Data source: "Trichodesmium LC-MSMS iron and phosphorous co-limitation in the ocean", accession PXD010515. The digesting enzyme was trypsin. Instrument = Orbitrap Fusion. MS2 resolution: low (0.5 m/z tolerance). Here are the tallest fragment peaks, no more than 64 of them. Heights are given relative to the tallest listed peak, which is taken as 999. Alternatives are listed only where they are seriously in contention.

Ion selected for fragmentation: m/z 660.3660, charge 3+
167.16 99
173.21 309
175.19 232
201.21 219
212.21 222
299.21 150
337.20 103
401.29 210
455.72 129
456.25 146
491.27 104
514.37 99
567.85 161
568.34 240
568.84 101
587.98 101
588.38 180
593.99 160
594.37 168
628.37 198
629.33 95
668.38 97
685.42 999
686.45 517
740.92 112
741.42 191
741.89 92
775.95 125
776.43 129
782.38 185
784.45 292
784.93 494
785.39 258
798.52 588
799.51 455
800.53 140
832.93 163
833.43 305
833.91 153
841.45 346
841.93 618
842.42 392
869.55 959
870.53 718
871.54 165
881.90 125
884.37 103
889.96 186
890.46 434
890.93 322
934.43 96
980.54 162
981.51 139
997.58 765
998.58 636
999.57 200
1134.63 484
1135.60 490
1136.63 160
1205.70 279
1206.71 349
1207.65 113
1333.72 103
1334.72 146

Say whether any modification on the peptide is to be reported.
No, nothing to report.

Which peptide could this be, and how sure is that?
{"ISPNSFQAHQAIGNLLIR": "99%"}

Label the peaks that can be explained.
mz,ion
685.42,y6
869.55,y8
997.58,y9
841.93,y15++
798.52,y7
686.45,y6 isotope
784.93,y14++
1134.63,y10
890.46,y16++
173.21,a2
1205.70,y11
175.19,y1
201.21,y3++ or b2
401.29,y3
628.37,y5
741.42,y13++
980.54,y9-NH3
567.85,y10++
593.99,y16+++
1333.72,y12
514.37,y4
668.38,y6-NH3